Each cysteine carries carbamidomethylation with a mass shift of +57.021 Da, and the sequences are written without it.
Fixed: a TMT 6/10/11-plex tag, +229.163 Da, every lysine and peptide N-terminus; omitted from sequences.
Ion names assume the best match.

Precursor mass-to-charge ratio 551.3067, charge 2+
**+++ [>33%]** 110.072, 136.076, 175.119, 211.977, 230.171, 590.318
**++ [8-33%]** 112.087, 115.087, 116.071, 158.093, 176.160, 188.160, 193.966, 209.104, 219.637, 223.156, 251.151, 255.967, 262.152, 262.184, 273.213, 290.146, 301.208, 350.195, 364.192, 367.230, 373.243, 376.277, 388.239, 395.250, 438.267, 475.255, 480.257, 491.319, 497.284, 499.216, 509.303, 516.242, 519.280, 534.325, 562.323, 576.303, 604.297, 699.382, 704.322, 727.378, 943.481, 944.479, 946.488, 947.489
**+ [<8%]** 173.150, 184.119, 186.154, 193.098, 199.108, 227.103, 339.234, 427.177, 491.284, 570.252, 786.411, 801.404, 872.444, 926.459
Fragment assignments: 175.119 (y1 +R) | 262.152 (y2 +S) | 801.404 (y7) | 301.208 (b1 +A) | 388.239 (b2 +S) | 519.280 (b3 +M) | 590.318 (b4 +A) | 727.378 (b5 +H) | 364.192 (b5++) | 158.093 (y1-NH3) | 273.213 (a1) | 491.284 (a3) | 562.323 (a4) | 699.382 (a5) | 427.177 (int SMAH) | 110.072 (immonium H) | 112.087 (immonium R-NH3) | 230.171 (cleaved tag)
Leading candidate: ASMAHISR (confidence 0.99)
PTMs: only the fixed ones | Mass error: +2.3 ppm | Bond coverage: 7 of 7 | From protein: Obscurin (Obscn, A2AAJ9) | Position in protein: 8343-8350 | Neutral mass: 1100.599 Da

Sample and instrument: Taxonomy: Mus musculus. Conditions of this sample: material: skeletal muscle. The protease used was trypsin. The spectra were recorded on Q Exactive HF.